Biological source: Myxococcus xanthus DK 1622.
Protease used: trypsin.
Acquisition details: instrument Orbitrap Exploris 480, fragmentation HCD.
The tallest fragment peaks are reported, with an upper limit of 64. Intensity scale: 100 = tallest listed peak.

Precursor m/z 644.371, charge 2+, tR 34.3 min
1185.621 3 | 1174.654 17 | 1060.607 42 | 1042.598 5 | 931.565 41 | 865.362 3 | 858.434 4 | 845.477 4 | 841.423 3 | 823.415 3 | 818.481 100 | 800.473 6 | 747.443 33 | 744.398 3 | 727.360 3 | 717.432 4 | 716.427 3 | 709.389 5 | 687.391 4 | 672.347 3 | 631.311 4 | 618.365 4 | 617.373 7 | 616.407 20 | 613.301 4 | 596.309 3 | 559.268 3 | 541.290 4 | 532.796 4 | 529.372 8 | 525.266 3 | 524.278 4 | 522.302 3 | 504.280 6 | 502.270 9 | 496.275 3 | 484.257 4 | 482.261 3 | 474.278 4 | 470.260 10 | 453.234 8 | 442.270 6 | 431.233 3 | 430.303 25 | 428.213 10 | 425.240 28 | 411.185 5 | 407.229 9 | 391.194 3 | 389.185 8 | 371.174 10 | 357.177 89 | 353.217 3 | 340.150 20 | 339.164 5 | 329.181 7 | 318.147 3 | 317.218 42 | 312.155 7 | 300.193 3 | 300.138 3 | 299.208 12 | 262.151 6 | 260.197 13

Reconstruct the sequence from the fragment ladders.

With a charge of 2+, the precursor at m/z 644.371 amounts to 1286.727 Da as a neutral molecule.

y ions in order from the C-terminus, measured from water plus a proton (19.018):
y2 260.197: +241.179 = a mass that would fit K + L/I
y3 317.218: +57.021 = G
y4 430.303: +113.085 = L/I
y5 529.372: +99.069 = V
y6 616.407: +87.035 = S
y7 747.443: +131.036 = M
y8 818.481: +71.038 = A
y9 931.565: +113.084 = L/I
y10 1060.607: +129.042 = E
y11 1174.654: +114.047 = N
Intact peptide (MH+) less the final y ion: 113.08 = L/I

b series, N-terminal residue first, counted from a proton (1.007):
b(n) 357.177: +356.170 = residues not identified by this step
b(n) 470.260: +113.083 = L/I
b(n) 858.434: +388.174 = residues not identified by this step

That gives LNELAMSVLG[gap 241.179]; these steps do not settle the rest. Leu and Ile weigh the same, so both are written L.

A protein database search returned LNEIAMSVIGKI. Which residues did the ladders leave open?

241.179: KI, 241.179 by calculation
The peptide's calculated mass is 1286.727 Da.

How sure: 99%
Peak labels: y2 260.197; y3-H2O 299.208; internal MSV-H2O 300.138; y3-NH3 300.193; y3 317.218; internal MSV 318.147; a3 329.181; b3-H2O 339.164; b3-NH3 340.150; b3 357.177; internal AMSV 389.185; internal NEIA 428.213; y4 430.303; internal MSVI 431.233; b4-NH3 453.234; b4 470.260; y5 529.372; y6 616.407; y7 747.443; y8-H2O 800.473; y8 818.481; b8 858.434; y9 931.565; y10-H2O 1042.598; y10 1060.607; y11 1174.654